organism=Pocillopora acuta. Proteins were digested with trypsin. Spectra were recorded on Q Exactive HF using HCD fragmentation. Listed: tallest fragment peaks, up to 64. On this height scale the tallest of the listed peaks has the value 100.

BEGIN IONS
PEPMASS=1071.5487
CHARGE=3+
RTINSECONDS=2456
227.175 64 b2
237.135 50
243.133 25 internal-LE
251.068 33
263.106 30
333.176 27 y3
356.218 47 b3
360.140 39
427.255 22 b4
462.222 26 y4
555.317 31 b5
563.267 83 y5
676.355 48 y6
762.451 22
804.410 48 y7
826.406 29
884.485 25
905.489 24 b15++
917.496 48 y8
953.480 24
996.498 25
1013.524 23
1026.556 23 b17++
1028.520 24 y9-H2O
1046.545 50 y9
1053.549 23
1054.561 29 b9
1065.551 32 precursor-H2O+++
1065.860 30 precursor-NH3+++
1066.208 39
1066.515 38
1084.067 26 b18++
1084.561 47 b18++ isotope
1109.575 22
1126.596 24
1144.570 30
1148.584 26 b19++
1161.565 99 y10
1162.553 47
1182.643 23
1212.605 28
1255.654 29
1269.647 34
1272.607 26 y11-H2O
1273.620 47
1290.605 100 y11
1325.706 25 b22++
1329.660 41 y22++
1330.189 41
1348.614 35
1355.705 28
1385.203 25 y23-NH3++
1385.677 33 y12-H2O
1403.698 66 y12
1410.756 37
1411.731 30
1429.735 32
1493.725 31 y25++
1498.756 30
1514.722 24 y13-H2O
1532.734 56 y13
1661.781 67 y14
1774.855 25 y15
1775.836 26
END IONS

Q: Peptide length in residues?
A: Its length is 27 residues.

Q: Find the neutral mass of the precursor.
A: In daltons, 3211.624, from (m/z − 1.00728) × 3.

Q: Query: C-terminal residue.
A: Lysine, written K.

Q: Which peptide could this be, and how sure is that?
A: LLEAQLEEKKQQIEELEDELQITEDAK - 99%

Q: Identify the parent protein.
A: Myosin motor domain-containing protein (pdam_00005731, A0A3M6UZZ8, Pocillopora damicornis), residues 1540 to 1566; it is shared, with other genes numbering 1.

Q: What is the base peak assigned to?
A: The signal at m/z 1290.605 is annotated y11: the last 11 residues (EDELQITEDAK), charge 1+.